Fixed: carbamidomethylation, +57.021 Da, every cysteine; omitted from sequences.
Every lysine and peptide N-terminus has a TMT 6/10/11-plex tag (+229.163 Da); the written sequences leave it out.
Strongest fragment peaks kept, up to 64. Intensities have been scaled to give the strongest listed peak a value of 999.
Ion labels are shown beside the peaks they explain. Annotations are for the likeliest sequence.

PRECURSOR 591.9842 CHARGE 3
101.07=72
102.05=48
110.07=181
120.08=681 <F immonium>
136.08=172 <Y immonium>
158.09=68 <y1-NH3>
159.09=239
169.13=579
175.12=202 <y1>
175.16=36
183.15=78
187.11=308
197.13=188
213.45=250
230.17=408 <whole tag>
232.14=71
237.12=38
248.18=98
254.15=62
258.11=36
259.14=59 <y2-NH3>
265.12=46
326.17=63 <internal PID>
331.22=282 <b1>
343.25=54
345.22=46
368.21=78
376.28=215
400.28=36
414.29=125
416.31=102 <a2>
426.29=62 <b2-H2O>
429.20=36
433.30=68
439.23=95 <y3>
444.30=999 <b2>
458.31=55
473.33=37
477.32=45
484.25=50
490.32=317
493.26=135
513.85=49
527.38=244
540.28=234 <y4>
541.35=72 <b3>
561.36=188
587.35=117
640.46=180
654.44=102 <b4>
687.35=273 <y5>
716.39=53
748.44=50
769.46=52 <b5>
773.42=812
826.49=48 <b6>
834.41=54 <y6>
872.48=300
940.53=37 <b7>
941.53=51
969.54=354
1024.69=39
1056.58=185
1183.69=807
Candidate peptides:
1) TIPIDGNFFTYTR [99%]
Mods: only the fixed ones; Formula: C80[13C]4H125N18[15N]O23; Theoretical neutral mass: 1772.9300 Da; Precursor mass error: +0.4 ppm; Bond coverage: 11 of 12; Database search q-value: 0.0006; Taxon: Homo sapiens; Observed mass: 1772.931 Da

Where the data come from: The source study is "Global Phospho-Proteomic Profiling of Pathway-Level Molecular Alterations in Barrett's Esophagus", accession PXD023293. Organism of origin: Homo sapiens. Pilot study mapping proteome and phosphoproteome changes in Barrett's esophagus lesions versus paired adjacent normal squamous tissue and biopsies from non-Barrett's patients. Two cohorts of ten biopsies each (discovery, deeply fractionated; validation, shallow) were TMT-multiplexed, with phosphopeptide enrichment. The sample: material: esophageal biopsy; multiplexed: Barrett's esophagus, paired adjacent normal and non-Barrett's control biopsies. The proteins had been digested by trypsin. Instrument for these spectra: Q Exactive HF-X. Note that fragments of known charge are reported as if singly charged.